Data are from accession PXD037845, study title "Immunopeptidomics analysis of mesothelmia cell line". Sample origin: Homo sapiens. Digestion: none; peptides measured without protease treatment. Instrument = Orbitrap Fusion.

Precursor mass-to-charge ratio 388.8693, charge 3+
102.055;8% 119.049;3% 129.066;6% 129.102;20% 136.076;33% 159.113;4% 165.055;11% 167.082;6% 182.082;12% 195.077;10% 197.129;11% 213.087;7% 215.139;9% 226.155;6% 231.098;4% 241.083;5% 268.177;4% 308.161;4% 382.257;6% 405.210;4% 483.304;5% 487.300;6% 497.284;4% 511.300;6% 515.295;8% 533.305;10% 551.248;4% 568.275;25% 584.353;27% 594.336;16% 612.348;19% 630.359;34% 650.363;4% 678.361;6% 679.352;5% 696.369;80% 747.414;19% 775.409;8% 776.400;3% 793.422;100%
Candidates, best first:
1. EEIPKRETY, 99%
Mods: none | Calculated monoisotopic mass: 1163.5823 Da | Error: +3.3 ppm | Intensity explained: 60% | From protein: Large ribosomal subunit protein mL37 (MRPL37, Q9BZE1) | Residues: 168-176 | Taxon: Homo sapiens | Residues the ladder does not order: E1-I3, R6-T8
Annotated peaks:
182.082 y1
568.275 y4
696.369 y5
793.422 y6
551.248 y4-NH3
678.361 y5-H2O
679.352 y5-NH3
775.409 y6-H2O
776.400 y6-NH3
241.083 b2-H2O
102.055 a1
231.098 a2
226.155 int(PK)
382.257 int(PKR)
511.300 int(PKRE)
515.295 int(KRET)
612.348 int(PKRET)
136.076 imm. Y